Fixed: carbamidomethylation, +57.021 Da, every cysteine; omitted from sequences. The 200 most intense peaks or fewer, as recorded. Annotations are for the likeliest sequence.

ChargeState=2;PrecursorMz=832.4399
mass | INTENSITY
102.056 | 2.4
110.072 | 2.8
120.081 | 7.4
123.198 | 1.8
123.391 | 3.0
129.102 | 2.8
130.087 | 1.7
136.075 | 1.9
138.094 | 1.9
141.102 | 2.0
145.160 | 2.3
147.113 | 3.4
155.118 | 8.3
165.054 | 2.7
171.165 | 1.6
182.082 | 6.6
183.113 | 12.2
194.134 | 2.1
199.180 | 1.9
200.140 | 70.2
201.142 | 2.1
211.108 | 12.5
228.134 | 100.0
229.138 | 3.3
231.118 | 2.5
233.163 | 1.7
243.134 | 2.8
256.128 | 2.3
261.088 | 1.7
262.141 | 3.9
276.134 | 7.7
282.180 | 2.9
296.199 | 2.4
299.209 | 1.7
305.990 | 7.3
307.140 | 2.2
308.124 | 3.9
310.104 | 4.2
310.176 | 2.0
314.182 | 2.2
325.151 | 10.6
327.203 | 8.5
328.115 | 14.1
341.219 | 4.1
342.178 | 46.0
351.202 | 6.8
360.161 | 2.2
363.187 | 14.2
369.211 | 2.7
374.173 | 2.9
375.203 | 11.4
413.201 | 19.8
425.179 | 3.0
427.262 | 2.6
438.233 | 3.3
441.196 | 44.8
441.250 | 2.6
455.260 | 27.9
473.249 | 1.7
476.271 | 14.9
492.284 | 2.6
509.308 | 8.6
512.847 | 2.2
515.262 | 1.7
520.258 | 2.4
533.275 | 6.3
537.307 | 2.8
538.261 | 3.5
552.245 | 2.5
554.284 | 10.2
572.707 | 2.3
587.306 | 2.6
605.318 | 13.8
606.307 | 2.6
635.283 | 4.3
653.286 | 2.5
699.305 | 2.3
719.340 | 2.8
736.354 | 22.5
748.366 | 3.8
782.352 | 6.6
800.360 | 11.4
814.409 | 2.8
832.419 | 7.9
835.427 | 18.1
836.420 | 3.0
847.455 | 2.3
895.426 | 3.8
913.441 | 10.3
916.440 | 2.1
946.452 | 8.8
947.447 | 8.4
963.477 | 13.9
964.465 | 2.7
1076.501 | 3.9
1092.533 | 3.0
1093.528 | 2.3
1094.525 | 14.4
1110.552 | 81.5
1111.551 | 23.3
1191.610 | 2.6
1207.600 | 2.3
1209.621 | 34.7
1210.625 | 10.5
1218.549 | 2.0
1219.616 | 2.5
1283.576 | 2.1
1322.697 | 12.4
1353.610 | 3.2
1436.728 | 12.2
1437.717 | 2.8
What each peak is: 228.134 = b2, 1110.552 = y9, 200.140 = a2, 342.178 = b3, 1209.621 = y10, 455.260 = b4, 1111.551 = y9 13C, 736.354 = y6, 835.427 = y7, 476.271 = y4, 363.187 = y3, 963.477 = y8, 605.318 = y5, 211.108 = b2-17, 1322.697 = y11, 1436.728 = y12, 375.203 = internal-VFQ, 325.151 = b3-17, 1210.625 = y10 13C, 946.452 = y8-17, 327.203 = internal-NLV, 276.134 = internal-FQ, 120.081 = imm F, 341.219 = internal-LNL, 262.141 = y2, 147.113 = y1, 229.138 = b2 13C, 438.233 = b4-17, 1092.533 = y9-18, 374.173 = internal-MEL, 243.134 = internal-EL, 537.307 = b5-17, 129.102 = y1-18, 719.340 = y6-17, 587.306 = y5-18, 1191.610 = y10-18, 231.118 = internal-VM, 102.056 = imm E, 1093.528 = y9-18 13C, 360.161 = internal-VME, 314.182 = a3, 201.142 = a2 13C, 473.249 = y8-18^2, 130.087 = y1-17
Possible identities: {"NLNLVFQVMELTDK": "firm, 99%"}
Mods: none | Chemical formula: C74H122N18O23S | Calculated monoisotopic mass: 1662.8651 Da | Mass error: +0.1 ppm | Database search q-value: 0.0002 | Source protein: Ferrous iron transport protein B (feoB, Q18C39) | Residues: 119-132 | Species: Clostridioides difficile | Order not shown by the fragments: N1-L2

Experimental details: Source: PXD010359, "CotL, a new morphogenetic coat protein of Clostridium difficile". The sample analysed here came from Clostridioides difficile 630. The sample: strain: 630; material: spores; extract: total spore proteins, urea 8 M. The proteins were cleaved with trypsin. Precursors were fragmented using HCD; instrument: Q Exactive HF.